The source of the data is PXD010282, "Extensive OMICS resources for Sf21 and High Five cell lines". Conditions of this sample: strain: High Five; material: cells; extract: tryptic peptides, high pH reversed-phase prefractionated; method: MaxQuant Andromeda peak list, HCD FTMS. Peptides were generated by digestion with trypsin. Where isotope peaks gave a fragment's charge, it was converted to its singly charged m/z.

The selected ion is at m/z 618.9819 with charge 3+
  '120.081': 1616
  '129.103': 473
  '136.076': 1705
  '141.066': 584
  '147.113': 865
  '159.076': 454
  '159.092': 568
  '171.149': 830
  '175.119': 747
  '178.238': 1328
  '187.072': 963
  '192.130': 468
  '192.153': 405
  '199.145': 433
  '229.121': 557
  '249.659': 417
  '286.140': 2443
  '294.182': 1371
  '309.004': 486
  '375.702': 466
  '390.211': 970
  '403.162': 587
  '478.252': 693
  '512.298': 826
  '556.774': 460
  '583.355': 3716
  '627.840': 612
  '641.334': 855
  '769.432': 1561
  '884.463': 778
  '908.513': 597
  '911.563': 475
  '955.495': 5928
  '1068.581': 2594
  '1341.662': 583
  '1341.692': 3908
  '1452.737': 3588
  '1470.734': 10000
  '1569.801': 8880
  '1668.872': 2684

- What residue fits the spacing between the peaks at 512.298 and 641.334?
  Difference 129.036, in line with glutamate (E) (residue mass 129.043).

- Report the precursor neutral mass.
  It comes to 1853.924 Da, via (m/z − 1.00728) × 3.

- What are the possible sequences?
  {"ADVVESWIADKETHVR": "firm, 99%"}

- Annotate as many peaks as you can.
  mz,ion
175.119,y1
512.298,y4
641.334,y5
769.432,y6
884.463,y7
955.495,y8
478.252,y8^2+
1068.581,y9
627.840,y10^2+
1341.692,y11
1470.734,y12
1569.801,y13
1668.872,y14
187.072,b2
286.140,b3
1452.737,y12-H2O
159.076,a2
171.149,internal VV-CO
199.145,internal VV
229.121,internal VE
403.162,internal ESW
159.092,imm W

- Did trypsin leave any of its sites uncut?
  No cut occurred after K11, so the count is 1.